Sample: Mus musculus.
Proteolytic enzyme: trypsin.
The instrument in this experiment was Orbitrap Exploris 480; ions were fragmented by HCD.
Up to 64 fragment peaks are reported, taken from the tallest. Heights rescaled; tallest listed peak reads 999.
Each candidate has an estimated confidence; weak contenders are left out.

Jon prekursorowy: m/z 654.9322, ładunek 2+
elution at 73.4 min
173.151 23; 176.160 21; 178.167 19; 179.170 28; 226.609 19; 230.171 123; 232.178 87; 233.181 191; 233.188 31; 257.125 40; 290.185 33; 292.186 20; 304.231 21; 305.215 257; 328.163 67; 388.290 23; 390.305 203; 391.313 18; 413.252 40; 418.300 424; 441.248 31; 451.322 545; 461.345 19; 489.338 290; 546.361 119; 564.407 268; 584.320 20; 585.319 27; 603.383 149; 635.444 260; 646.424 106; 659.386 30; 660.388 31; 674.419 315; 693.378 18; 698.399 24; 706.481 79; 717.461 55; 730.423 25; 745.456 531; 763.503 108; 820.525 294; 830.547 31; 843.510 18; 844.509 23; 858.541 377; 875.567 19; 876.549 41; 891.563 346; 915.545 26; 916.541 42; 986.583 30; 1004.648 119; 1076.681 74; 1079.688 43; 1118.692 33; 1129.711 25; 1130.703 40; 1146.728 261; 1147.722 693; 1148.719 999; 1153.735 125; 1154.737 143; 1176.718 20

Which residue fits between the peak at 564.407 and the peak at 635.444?
Taking the difference yields 71.037, in agreement with alanine (A), residue mass 71.037.

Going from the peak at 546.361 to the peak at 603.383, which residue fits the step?
Spacing 57.022 -> glycine (G), residue mass 57.021.

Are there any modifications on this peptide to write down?
Yes; a TMTpro tag on the N-terminus and a TMTpro tag on K8.

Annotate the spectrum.
y1 +K(tmtpro) (451.322); y2 +I (564.407); y3 +A (635.444); y4 +A (706.481); y5 +G (763.503); y6 +G (820.525); y7 +A (891.563); b1 +(tmtpro)-L (418.300); b2 +A (489.338); b3 +G (546.361); b4 +G (603.383); b5 +A (674.419); b6 +A (745.456); b7 +I (858.541); a1 (390.305); a2 (461.345); a6 (717.461); a7 (830.547); prec-NH3++ (646.424); AGGA internal (257.125); whole tag (305.215)

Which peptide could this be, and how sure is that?
(tmtpro)-LAGGAAIK(tmtpro)
Posterior probability: 99%

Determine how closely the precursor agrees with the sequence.
Computed m/z 654.9284, giving +5.8 ppm error.